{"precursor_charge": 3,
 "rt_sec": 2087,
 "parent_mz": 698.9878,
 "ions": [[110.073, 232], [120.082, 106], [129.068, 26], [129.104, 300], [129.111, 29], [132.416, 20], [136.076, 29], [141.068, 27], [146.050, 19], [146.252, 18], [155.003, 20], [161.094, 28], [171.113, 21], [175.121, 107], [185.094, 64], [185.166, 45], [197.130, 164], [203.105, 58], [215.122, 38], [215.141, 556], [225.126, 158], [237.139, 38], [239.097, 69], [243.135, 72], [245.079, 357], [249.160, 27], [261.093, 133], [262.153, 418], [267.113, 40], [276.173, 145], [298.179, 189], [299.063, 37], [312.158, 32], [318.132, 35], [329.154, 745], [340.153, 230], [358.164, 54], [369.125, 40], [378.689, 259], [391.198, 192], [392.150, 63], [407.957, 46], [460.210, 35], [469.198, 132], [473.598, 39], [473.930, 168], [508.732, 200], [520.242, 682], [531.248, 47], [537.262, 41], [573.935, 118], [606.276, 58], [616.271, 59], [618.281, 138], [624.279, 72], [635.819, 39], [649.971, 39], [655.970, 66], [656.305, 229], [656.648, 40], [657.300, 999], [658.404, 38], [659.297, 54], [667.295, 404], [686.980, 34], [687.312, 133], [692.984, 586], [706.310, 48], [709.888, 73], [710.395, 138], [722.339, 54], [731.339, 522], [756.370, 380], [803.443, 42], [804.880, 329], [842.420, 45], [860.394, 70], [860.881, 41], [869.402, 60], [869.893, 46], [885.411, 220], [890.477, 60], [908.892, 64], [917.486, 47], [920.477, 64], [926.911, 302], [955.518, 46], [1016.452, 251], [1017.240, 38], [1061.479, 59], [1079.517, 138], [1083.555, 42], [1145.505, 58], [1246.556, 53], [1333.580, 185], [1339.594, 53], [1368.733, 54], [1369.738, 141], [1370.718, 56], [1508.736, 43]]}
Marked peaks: y1+ 175.121, y2+ 262.153, y3+ 391.198, y4+ 520.242, y5+ 657.300, y5++ 329.154, y6+ 756.370, y6++ 378.689, y7+ 885.411, y8+ 1016.452, y8++ 508.732, y9+ 1145.505, y10+ 1246.556, y11+ 1333.580, y11++ 667.295, y12++ 731.339, y13++ 804.880, y14++ 869.402, y15++ 926.911, y15+++ 618.281, y16+++ 655.970, b2+ 243.135, b3+ 358.164, b11+ 1339.594, y12-H2O++ 722.339, y14-H2O++ 860.394, y14-NH3++ 860.881, b2-H2O+ 225.126, b3-H2O+ 340.153, b4-H2O+ 469.198, b5-H2O+ 616.271, b9-H2O+ 1061.479, b9-H2O++ 531.248, b15-NH3++ 908.892, a2+ 215.141, parent-H2O+++ 692.984, VH internal 237.139, N(deam)E internal 245.079, EM internal 261.093, HE internal 267.113, FK internal 276.173, STE internal 318.132, N(deam)EF internal 392.150, imm H 110.073, imm F 120.082
Leading candidate: ELN(deam)EFKSTEMEVHEESR (prob. 99%)
Mods: deamidation on N3
Elemental formula: C87H135N23O35S
Calculated monoisotopic mass: 2093.9212 Da
Mass error: +9.7 ppm
Explained intensity: 73%
Bond coverage: 16 of 16
Protein: Phosphatase and actin regulator 2 (PHACTR2, O75167)
Protein positions: 610-626
Precursor neutral mass: 2093.942 Da

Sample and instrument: Organism(s): Homo sapiens. For digestion, trypsin was used. Precursors were fragmented using HCD.